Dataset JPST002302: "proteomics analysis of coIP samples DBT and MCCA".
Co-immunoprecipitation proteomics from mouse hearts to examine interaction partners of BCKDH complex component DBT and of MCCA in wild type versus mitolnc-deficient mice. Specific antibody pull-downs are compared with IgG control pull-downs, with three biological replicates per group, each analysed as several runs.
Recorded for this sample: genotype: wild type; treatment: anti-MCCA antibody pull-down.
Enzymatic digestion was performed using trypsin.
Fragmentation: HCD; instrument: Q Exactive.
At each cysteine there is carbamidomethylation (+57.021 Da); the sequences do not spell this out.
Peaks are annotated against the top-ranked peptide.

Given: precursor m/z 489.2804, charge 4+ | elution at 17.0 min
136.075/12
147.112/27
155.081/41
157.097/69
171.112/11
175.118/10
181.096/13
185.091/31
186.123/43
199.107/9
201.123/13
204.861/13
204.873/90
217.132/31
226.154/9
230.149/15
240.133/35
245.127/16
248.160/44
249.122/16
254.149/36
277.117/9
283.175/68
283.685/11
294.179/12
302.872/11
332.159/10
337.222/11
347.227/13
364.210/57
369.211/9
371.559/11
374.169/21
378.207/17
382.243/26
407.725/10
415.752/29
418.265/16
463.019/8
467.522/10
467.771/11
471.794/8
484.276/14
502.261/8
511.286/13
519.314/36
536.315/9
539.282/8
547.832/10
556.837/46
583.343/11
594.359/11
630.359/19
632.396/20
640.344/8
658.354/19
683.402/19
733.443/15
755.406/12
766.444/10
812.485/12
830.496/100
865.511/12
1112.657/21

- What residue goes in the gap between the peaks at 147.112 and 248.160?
  That is a gap of 101.048, so it matches threonine (T) (residue mass 101.048).

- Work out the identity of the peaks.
  147.112 [y1 +K], 248.160 [y2 +T], 347.227 [y3 +V], 418.265 [y4 +A], 519.314 [y5 +T], 632.396 [y6 +I], 733.443 [y7 +T], 830.496 [y8 +P], 415.752 [y8++], 1112.657 [y11 +PGK], 556.837 [y11++], 371.559 [y11+++], 683.402 [y14++ +PGV], 467.522 [y18++++], 185.091 [b2 +SP], 332.159 [b3 +F], 230.149 [y2-H2O], 201.123 [y4-NH3++], 812.485 [y8-H2O], 547.832 [y11-H2O++], 157.097 [a2], 254.149 [int(PGV)], 283.175 [int(KPG)], 374.169 [int(PFE)], 382.243 [int(KPGV)], 484.276 [int(PTITA)], 502.261 [int(PFEK)], 536.315 [int(PGVPGK)], 583.343 [int(PTITAV)], 594.359 [int(PGKPTI)], 467.771 [y18++++ 13C]

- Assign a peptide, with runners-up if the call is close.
  SPFEKPGVPGKPTITAVTK
Confidence: high
Not ruled out: nothing close